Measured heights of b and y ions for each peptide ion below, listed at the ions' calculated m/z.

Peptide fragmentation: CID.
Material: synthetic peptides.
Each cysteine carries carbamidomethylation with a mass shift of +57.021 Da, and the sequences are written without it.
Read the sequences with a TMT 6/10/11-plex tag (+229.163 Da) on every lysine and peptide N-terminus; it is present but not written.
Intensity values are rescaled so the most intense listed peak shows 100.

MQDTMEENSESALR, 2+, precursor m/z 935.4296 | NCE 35
mass: 359.240 relInt: 2 label: y3 / mass: 361.211 relInt: 13 label: b1 /
mass: 446.272 relInt: 20 label: y4 / mass: 489.269 relInt: 15 label: b2 /
mass: 575.315 relInt: 3 label: y5 / mass: 604.296 relInt: 100 label: b3 /
mass: 662.347 relInt: 7 label: y6 / mass: 705.344 relInt: 16 label: b4 /
mass: 776.390 relInt: 27 label: y7 / mass: 836.384 relInt: 21 label: b5 /
mass: 905.432 relInt: 32 label: y8 / mass: 965.427 relInt: 26 label: b6 /
mass: 1034.475 relInt: 12 label: y9 / mass: 1094.470 relInt: 24 label: b7 /
mass: 1165.515 relInt: 13 label: y10 / mass: 1208.512 relInt: 10 label: b8 /
mass: 1266.563 relInt: 100 label: y11 / mass: 1295.545 relInt: 3 label: b9 /
mass: 1381.590 relInt: 13 label: y12 / mass: 1424.587 relInt: 16 label: b10 /
mass: 1509.649 relInt: 14 label: y13 / mass: 1511.619 relInt: 3 label: b11 /
mass: 1582.656 relInt: 5 label: b12 / mass: 1695.740 relInt: 12 label: b13

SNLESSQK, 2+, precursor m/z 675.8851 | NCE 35
mass: 317.202 relInt: 47 label: b1 / mass: 339.703 relInt: 4 label: y4²⁺ /
mass: 376.276 relInt: 82 label: y1 / mass: 404.224 relInt: 4 label: y5²⁺ /
mass: 431.245 relInt: 63 label: b2 / mass: 504.334 relInt: 49 label: y2 /
mass: 517.788 relInt: 93 label: y7²⁺ / mass: 544.329 relInt: 100 label: b3 /
mass: 591.366 relInt: 68 label: y3 / mass: 678.398 relInt: 5 label: y4 /
mass: 760.404 relInt: 35 label: b5 / mass: 807.441 relInt: 67 label: y5 /
mass: 847.436 relInt: 32 label: b6 / mass: 920.525 relInt: 58 label: y6 /
mass: 975.494 relInt: 46 label: b7 / mass: 1034.568 relInt: 44 label: y7

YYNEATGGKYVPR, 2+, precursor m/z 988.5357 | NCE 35
mass: 371.240 relInt: 4 label: y3 / mass: 393.234 relInt: 29 label: b1 /
mass: 503.306 relInt: 2 label: y7²⁺ / mass: 534.303 relInt: 9 label: y4 /
mass: 553.830 relInt: 2 label: y8²⁺ / mass: 556.297 relInt: 23 label: b2 /
mass: 589.348 relInt: 12 label: y9²⁺ / mass: 653.869 relInt: 6 label: y10²⁺ /
mass: 670.340 relInt: 36 label: b3 / mass: 710.891 relInt: 4 label: y11²⁺ /
mass: 721.888 relInt: 27 label: b9²⁺ / mass: 792.423 relInt: 19 label: y12²⁺ /
mass: 799.382 relInt: 74 label: b4 / mass: 803.419 relInt: 86 label: b10²⁺ /
mass: 852.953 relInt: 100 label: b11²⁺ / mass: 870.419 relInt: 35 label: b5 /
mass: 891.561 relInt: 9 label: y5 / mass: 901.480 relInt: 21 label: b12²⁺ /
mass: 948.583 relInt: 15 label: y6 / mass: 971.467 relInt: 23 label: b6 /
mass: 1005.604 relInt: 45 label: y7 / mass: 1028.489 relInt: 9 label: b7 /
mass: 1085.510 relInt: 6 label: b8 / mass: 1106.652 relInt: 49 label: y8 /
mass: 1177.689 relInt: 85 label: y9 / mass: 1306.732 relInt: 24 label: y10 /
mass: 1420.775 relInt: 41 label: y11 / mass: 1442.768 relInt: 11 label: b9 /
mass: 1583.838 relInt: 48 label: y12 / mass: 1605.831 relInt: 16 label: b10 /
mass: 1704.900 relInt: 24 label: b11 / mass: 1801.953 relInt: 14 label: b12

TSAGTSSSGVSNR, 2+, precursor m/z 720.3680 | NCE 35
mass: 289.162 relInt: 4 label: y2 / mass: 310.162 relInt: 2 label: y6²⁺ /
mass: 331.218 relInt: 44 label: b1 / mass: 376.194 relInt: 19 label: y3 /
mass: 418.250 relInt: 48 label: b2 / mass: 475.262 relInt: 6 label: y4 /
mass: 476.228 relInt: 2 label: y10²⁺ / mass: 489.287 relInt: 44 label: b3 /
mass: 532.284 relInt: 19 label: y5 / mass: 546.308 relInt: 27 label: b4 /
mass: 555.263 relInt: 12 label: y12²⁺ / mass: 619.316 relInt: 15 label: y6 /
mass: 647.356 relInt: 44 label: b5 / mass: 706.348 relInt: 71 label: y7 /
mass: 734.388 relInt: 25 label: b6 / mass: 793.380 relInt: 42 label: y8 /
mass: 821.420 relInt: 23 label: b7 / mass: 894.428 relInt: 25 label: y9 /
mass: 908.452 relInt: 21 label: b8 / mass: 951.449 relInt: 77 label: y10 /
mass: 965.474 relInt: 46 label: b9 / mass: 1022.486 relInt: 40 label: y11 /
mass: 1064.542 relInt: 67 label: b10 / mass: 1109.518 relInt: 100 label: y12 /
mass: 1151.574 relInt: 23 label: b11 / mass: 1265.617 relInt: 44 label: b12

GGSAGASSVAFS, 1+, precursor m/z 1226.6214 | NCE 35
mass: 431.245 relInt: 6 label: b3 / mass: 502.282 relInt: 9 label: b4 /
mass: 559.304 relInt: 14 label: b5 / mass: 630.341 relInt: 21 label: b6 /
mass: 717.373 relInt: 23 label: b7 / mass: 804.405 relInt: 47 label: b8 /
mass: 903.473 relInt: 63 label: b9 / mass: 974.510 relInt: 100 label: b10 /
mass: 1121.579 relInt: 79 label: b11

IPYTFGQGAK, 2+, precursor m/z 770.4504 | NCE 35
mass: 343.254 relInt: 33 label: b1 / mass: 376.276 relInt: 6 label: y1 /
mass: 447.313 relInt: 2 label: y2 / mass: 504.334 relInt: 9 label: y3 /
mass: 599.327 relInt: 15 label: y9²⁺ / mass: 603.370 relInt: 3 label: b3 /
mass: 632.393 relInt: 3 label: y4 / mass: 689.414 relInt: 12 label: y5 /
mass: 704.418 relInt: 4 label: b4 / mass: 836.483 relInt: 9 label: y6 /
mass: 851.486 relInt: 3 label: b5 / mass: 908.508 relInt: 1 label: b6 /
mass: 937.530 relInt: 8 label: y7 / mass: 1036.567 relInt: 2 label: b7 /
mass: 1100.594 relInt: 2 label: y8 / mass: 1164.625 relInt: 2 label: b9 /
mass: 1197.646 relInt: 100 label: y9

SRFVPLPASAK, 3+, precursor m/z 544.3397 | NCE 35
mass: 237.155 relInt: 6 label: b2²⁺ / mass: 310.690 relInt: 5 label: b3²⁺ /
mass: 351.721 relInt: 38 label: y5²⁺ / mass: 360.224 relInt: 9 label: b4²⁺ /
mass: 376.276 relInt: 22 label: y1 / mass: 408.263 relInt: 3 label: y6²⁺ /
mass: 408.750 relInt: 31 label: b5²⁺ / mass: 447.313 relInt: 24 label: y2 /
mass: 456.789 relInt: 5 label: y7²⁺ / mass: 465.292 relInt: 97 label: b6²⁺ /
mass: 473.303 relInt: 1 label: b2 / mass: 513.819 relInt: 44 label: b7²⁺ /
mass: 534.345 relInt: 65 label: y3 / mass: 549.337 relInt: 7 label: b8²⁺ /
mass: 592.853 relInt: 13 label: b9²⁺ / mass: 605.382 relInt: 37 label: y4 /
mass: 620.372 relInt: 3 label: b3 / mass: 628.372 relInt: 8 label: b10²⁺ /
mass: 702.435 relInt: 100 label: y5 / mass: 719.440 relInt: 9 label: b4 /
mass: 815.519 relInt: 4 label: y6 / mass: 816.493 relInt: 3 label: b5 /
mass: 912.572 relInt: 14 label: y7 / mass: 929.577 relInt: 41 label: b6 /
mass: 1011.640 relInt: 1 label: y8 / mass: 1097.667 relInt: 1 label: b8

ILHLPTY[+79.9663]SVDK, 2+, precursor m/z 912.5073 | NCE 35
mass: 343.254 relInt: 16 label: b1 / mass: 376.276 relInt: 64 label: y1 /
mass: 456.338 relInt: 23 label: b2 / mass: 491.303 relInt: 6 label: y2 /
mass: 559.770 relInt: 2 label: y7²⁺ / mass: 590.371 relInt: 5 label: y3 /
mass: 593.397 relInt: 52 label: b3 / mass: 617.825 relInt: 2 label: b8²⁺ /
mass: 667.360 relInt: 1 label: b9²⁺ / mass: 677.403 relInt: 2 label: y4 /
mass: 684.842 relInt: 3 label: y9²⁺ / mass: 706.481 relInt: 75 label: b4 /
mass: 741.384 relInt: 6 label: y10²⁺ / mass: 803.534 relInt: 4 label: b5 /
mass: 904.582 relInt: 100 label: b6 / mass: 920.433 relInt: 3 label: y5 /
mass: 1021.480 relInt: 10 label: y6 / mass: 1118.533 relInt: 84 label: y7 /
mass: 1147.611 relInt: 3 label: b7 / mass: 1231.617 relInt: 23 label: y8 /
mass: 1234.643 relInt: 1 label: b8 / mass: 1333.712 relInt: 2 label: b9 /
mass: 1368.676 relInt: 28 label: y9 / mass: 1448.739 relInt: 38 label: b10 /
mass: 1481.760 relInt: 9 label: y10

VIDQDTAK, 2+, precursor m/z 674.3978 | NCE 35
mass: 329.239 relInt: 23 label: b1 / mass: 376.276 relInt: 26 label: y1 /
mass: 442.323 relInt: 16 label: b2 / mass: 447.313 relInt: 20 label: y2 /
mass: 453.740 relInt: 1 label: y6²⁺ / mass: 548.361 relInt: 70 label: y3 /
mass: 557.350 relInt: 100 label: b3 / mass: 663.387 relInt: 11 label: y4 /
mass: 685.408 relInt: 4 label: b4 / mass: 791.446 relInt: 73 label: y5 /
mass: 800.435 relInt: 67 label: b5 / mass: 901.483 relInt: 15 label: b6 /
mass: 906.473 relInt: 30 label: y6 / mass: 972.520 relInt: 11 label: b7 /
mass: 1019.557 relInt: 38 label: y7

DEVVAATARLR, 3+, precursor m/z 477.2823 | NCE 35
mass: 175.119 relInt: 17 label: y1 / mass: 258.174 relInt: 4 label: y4²⁺ /
mass: 288.203 relInt: 10 label: y2 / mass: 308.698 relInt: 4 label: y5²⁺ /
mass: 344.217 relInt: 11 label: y6²⁺ / mass: 345.197 relInt: 23 label: b1 /
mass: 379.735 relInt: 15 label: y7²⁺ / mass: 429.269 relInt: 9 label: y8²⁺ /
mass: 444.304 relInt: 7 label: y3 / mass: 515.341 relInt: 11 label: y4 /
mass: 543.325 relInt: 39 label: y10²⁺ / mass: 571.822 relInt: 80 label: b9²⁺ /
mass: 573.308 relInt: 100 label: b3 / mass: 616.389 relInt: 16 label: y5 /
mass: 628.364 relInt: 63 label: b10²⁺ / mass: 672.377 relInt: 57 label: b4 /
mass: 687.426 relInt: 14 label: y6 / mass: 743.414 relInt: 36 label: b5 /
mass: 758.463 relInt: 9 label: y7 / mass: 814.451 relInt: 8 label: b6 /
mass: 857.532 relInt: 2 label: y8 / mass: 915.498 relInt: 1 label: b7

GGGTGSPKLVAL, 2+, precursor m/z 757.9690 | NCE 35
mass: 287.192 relInt: 1 label: b1 / mass: 401.235 relInt: 2 label: b3 /
mass: 502.282 relInt: 3 label: b4 / mass: 550.827 relInt: 23 label: b8²⁺ /
mass: 559.304 relInt: 3 label: b5 / mass: 607.369 relInt: 44 label: b9²⁺ /
mass: 646.336 relInt: 10 label: b6 / mass: 656.903 relInt: 100 label: b10²⁺ /
mass: 692.422 relInt: 73 label: b11²⁺ / mass: 743.389 relInt: 2 label: b7 /
mass: 869.602 relInt: 12 label: y6 / mass: 956.634 relInt: 2 label: y7 /
mass: 1013.656 relInt: 3 label: y8 / mass: 1114.703 relInt: 1 label: y9 /
mass: 1171.725 relInt: 2 label: y10 / mass: 1228.746 relInt: 2 label: y11

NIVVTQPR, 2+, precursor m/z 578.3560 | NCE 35
mass: 175.119 relInt: 7 label: y1 / mass: 272.172 relInt: 9 label: y2 /
mass: 344.213 relInt: 39 label: b1 / mass: 400.230 relInt: 4 label: y3 /
mass: 406.753 relInt: 1 label: y7²⁺ / mass: 457.297 relInt: 40 label: b2 /
mass: 501.278 relInt: 15 label: y4 / mass: 556.366 relInt: 100 label: b3 /
mass: 600.346 relInt: 24 label: y5 / mass: 655.434 relInt: 40 label: b4 /
mass: 699.415 relInt: 58 label: y6 / mass: 756.482 relInt: 18 label: b5 /
mass: 812.499 relInt: 38 label: y7 / mass: 884.540 relInt: 37 label: b6 /
mass: 981.593 relInt: 10 label: b7

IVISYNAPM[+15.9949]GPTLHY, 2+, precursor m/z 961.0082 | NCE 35
mass: 319.140 relInt: 12 label: y2 / mass: 343.254 relInt: 12 label: b1 /
mass: 417.694 relInt: 3 label: y7²⁺ / mass: 432.224 relInt: 2 label: y3 /
mass: 442.323 relInt: 22 label: b2 / mass: 533.272 relInt: 1 label: y4 /
mass: 555.407 relInt: 24 label: b3 / mass: 630.325 relInt: 6 label: y5 /
mass: 642.439 relInt: 15 label: b4 / mass: 683.808 relInt: 3 label: y12²⁺ /
mass: 687.346 relInt: 17 label: y6 / mass: 805.502 relInt: 12 label: b5 /
mass: 834.381 relInt: 3 label: y7 / mass: 870.471 relInt: 37 label: b14²⁺ /
mass: 919.545 relInt: 45 label: b6 / mass: 931.434 relInt: 38 label: y8 /
mass: 990.582 relInt: 100 label: b7 / mass: 1002.471 relInt: 7 label: y9 /
mass: 1087.635 relInt: 4 label: b8 / mass: 1116.514 relInt: 8 label: y10 /
mass: 1234.670 relInt: 13 label: b9 / mass: 1279.578 relInt: 6 label: y11 /
mass: 1291.692 relInt: 9 label: b10 / mass: 1366.610 relInt: 14 label: y12 /
mass: 1479.694 relInt: 9 label: y13 / mass: 1489.792 relInt: 4 label: b12 /
mass: 1578.762 relInt: 10 label: y14 / mass: 1602.876 relInt: 14 label: b13